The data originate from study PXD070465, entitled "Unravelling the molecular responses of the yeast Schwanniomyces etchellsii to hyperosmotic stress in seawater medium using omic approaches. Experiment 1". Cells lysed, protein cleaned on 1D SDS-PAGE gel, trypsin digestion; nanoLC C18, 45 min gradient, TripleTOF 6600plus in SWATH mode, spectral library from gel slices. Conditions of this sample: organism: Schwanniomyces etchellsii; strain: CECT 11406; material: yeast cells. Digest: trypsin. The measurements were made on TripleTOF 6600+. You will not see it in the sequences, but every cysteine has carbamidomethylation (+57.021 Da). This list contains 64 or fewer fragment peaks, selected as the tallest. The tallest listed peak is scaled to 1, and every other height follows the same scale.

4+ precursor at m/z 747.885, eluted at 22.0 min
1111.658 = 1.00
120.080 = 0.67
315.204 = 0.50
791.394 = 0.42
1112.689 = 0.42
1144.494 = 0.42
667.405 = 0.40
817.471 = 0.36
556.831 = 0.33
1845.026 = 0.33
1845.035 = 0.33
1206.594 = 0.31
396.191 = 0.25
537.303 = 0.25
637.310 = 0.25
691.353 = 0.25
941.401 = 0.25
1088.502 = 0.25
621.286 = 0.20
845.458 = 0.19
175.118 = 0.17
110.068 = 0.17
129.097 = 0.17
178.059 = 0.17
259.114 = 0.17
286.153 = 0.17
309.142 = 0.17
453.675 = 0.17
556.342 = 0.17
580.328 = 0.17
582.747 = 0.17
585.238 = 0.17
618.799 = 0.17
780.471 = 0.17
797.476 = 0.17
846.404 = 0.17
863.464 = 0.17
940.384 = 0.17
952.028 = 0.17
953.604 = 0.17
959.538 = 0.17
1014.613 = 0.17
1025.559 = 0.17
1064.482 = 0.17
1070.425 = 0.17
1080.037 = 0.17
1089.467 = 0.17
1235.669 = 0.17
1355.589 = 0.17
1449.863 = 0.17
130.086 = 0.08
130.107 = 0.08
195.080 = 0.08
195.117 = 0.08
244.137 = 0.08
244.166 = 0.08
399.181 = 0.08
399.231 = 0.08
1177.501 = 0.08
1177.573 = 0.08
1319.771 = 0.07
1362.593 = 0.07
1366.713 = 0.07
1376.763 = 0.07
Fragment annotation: y3 +PAK at 315.204, y7 at 667.405, y10 +PHI at 1014.613, y11 +P at 1111.658, y11^2+ at 556.342, y15 at 1449.863, y17^2+ +PS at 817.471, y20 +PGG at 1845.035, b8 at 940.384, b10 +FG at 1144.494, b11^2+ +P at 621.286, b13 +GG at 1355.589, y1-17 at 130.086, b9-17 at 1070.425, int. PGGPS at 396.191, immonium F at 120.080
Peptide candidates:
1. GHNQFNNQFGPGGPSPAGIPPHIGPVVPAK (prob. 0.90)
Molecular formula: C136H202N40O37; Calculated monoisotopic mass: 2987.5155 Da; Matched intensity: 39%; Backbone bonds with an ion: 9 of 29; Neutral mass: 2987.511 Da; Order not fixed by the main ion series: G1-Q8, F9-G10, P14-S15, P16-I19, P21-I23, G24-V27, P28-K30